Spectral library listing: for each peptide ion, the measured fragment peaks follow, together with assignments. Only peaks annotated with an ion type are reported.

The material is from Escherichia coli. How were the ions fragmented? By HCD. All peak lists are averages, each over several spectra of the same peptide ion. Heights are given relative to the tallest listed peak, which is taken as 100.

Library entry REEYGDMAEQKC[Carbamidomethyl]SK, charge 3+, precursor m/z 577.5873
[
> 101.07 10 "Imm-Q"
> 102.05 17 "Imm-E"
> 104.05 64 "Imm-M"
> 129.10 25 "y1-H2O+"
> 130.09 6 "y1-NH3+"
> 136.08 14 "Imm-Y"
> 147.11 8 "y1+"
> 173.05 4 "internal GD"
> 201.09 5 "internal AE"
> 234.14 6 "y2+"
> 394.18 14 "y3+"
> 415.19 9 "b3+"
> 522.27 17 "y4+"
> 632.32 5 "y5-H2O+"
> 633.31 8 "y5-NH3+"
> 635.28 9 "b5+"
> 650.33 16 "y5+"
> 750.30 100 "b6+"
> 761.36 7 "y6-H2O+"
> 779.37 25 "y6+"
> 850.41 25 "y7+"
> 881.34 30 "b7+"
> 952.38 17 "b8+"
> 981.46 7 "y8+"
> 1081.42 9 "b9+"
]
Conf.: firm, 99%